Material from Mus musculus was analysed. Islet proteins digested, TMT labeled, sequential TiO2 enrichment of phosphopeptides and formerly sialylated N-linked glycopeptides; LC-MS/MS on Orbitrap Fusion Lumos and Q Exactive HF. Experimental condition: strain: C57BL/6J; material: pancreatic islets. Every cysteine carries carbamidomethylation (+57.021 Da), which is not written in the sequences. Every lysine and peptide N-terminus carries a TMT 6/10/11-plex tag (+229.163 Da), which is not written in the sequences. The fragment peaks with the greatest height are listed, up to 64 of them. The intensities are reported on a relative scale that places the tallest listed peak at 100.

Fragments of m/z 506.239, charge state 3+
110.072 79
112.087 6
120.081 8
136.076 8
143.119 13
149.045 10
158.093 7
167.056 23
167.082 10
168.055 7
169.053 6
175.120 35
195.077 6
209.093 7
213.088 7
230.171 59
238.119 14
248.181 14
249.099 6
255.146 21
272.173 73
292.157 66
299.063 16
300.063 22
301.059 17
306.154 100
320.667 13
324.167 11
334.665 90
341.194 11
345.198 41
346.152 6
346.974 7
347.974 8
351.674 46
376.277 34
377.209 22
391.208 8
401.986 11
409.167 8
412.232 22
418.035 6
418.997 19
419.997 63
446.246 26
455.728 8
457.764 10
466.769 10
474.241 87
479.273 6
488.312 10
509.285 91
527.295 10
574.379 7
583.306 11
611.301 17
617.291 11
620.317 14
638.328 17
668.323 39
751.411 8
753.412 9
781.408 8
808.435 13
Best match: DEHGLEPAS[Phospho]PR
Probability: 99%
Alternatives: none
Mods: phosphorylation on S9
Chemical formula: C58[13C]4H99N17[15N]O24P
From protein: Chromodomain-helicase-DNA-binding protein 2 (Chd2, E9PZM4)
Position in protein: 1357-1367
Organism: Mus musculus
Residues whose order the peaks leave open: P7-S9
Assigned peaks:
110.072 79 H immonium
112.087 6 R-NH3 immonium
120.081 8 none
136.076 8 none
143.119 13 none
149.045 10 none
158.093 7 y1-NH3+
167.056 23 none
167.082 10 none
168.055 7 none
169.053 6 none
175.120 35 y1+
195.077 6 none
209.093 7 none
213.088 7 none
230.171 59 tag ion
238.119 14 none
248.181 14 none
249.099 6 none
255.146 21 y2-NH3+
272.173 73 y2+
292.157 66 none
299.063 16 none
300.063 22 none
301.059 17 none
306.154 100 b3++
320.667 13 none
324.167 11 none
334.665 90 b4++
341.194 11 y3-H3PO4+
345.198 41 b1+
346.152 6 none
346.974 7 none
347.974 8 none
351.674 46 none
376.277 34 none
377.209 22 none
391.208 8 b5++
401.986 11 none
409.167 8 none
412.232 22 y4-H3PO4+
418.035 6 none
418.997 19 none
419.997 63 none
446.246 26 a2+
455.728 8 b6++
457.764 10 none
466.769 10 none
474.241 87 b2+
479.273 6 none
488.312 10 none
509.285 91 y5-H3PO4+
527.295 10 none
574.379 7 none
583.306 11 a3+
611.301 17 b3+
617.291 11 none
620.317 14 none
638.328 17 y6-H3PO4+
668.323 39 b4+
751.411 8 y7-H3PO4+
753.412 9 a5+
781.408 8 b5+
808.435 13 y8-H3PO4+